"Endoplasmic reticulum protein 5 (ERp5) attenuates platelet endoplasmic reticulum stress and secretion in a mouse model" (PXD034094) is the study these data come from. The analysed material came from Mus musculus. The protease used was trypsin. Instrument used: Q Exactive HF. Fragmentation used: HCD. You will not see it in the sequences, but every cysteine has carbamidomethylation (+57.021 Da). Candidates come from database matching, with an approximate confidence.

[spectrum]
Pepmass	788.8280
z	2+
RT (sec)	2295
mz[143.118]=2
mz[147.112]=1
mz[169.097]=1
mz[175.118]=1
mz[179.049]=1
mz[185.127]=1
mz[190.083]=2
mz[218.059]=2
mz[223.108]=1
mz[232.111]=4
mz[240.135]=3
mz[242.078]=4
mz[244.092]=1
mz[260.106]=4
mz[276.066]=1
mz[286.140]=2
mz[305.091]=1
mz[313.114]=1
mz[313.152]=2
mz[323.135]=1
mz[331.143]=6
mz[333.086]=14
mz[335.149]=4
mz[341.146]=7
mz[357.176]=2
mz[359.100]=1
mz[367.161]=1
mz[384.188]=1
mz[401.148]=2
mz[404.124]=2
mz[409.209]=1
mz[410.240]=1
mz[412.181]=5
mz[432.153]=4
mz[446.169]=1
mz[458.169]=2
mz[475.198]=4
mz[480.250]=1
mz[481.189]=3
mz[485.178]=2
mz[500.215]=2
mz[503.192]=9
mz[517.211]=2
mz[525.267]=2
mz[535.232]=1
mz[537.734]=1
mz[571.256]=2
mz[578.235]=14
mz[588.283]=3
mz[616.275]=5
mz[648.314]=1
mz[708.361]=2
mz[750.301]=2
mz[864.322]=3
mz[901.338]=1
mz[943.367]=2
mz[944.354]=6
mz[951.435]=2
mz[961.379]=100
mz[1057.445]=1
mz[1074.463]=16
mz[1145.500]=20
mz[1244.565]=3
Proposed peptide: GDCVALPNGDGGECR
Reliability: 99%
Modified residues: only the fixed ones
Intensity explained: 78%
From protein: HMW kininogen-II (Kng2, Q6S9I3)
Location: 215-229
Organism: Mus musculus
Precursor neutral mass: 1575.641 Da
Order not fixed by the main ion series: G1-C3, N8-D10, G11-E13
Marked peaks: 175.12 y1, 185.13 int AL, 232.11 int CV-CO, 244.09 int GGE, 260.11 int CV, 276.07 int DC, 305.09 a3, 331.14 int CVA, 333.09 b3, 335.15 y2, 404.12 int GGEC, 432.15 b4, 446.17 int DCVA, 475.20 a5, 481.19 y9++, 485.18 b5-H2O, 503.19 b5, 537.73 y10++, 578.24 y5, 588.28 a6, 616.28 b6, 864.32 y8, 943.37 y9-H2O, 944.35 y9-NH3, 961.38 y9, 1057.45 y10-NH3, 1074.46 y10, 1145.50 y11, 1244.57 y12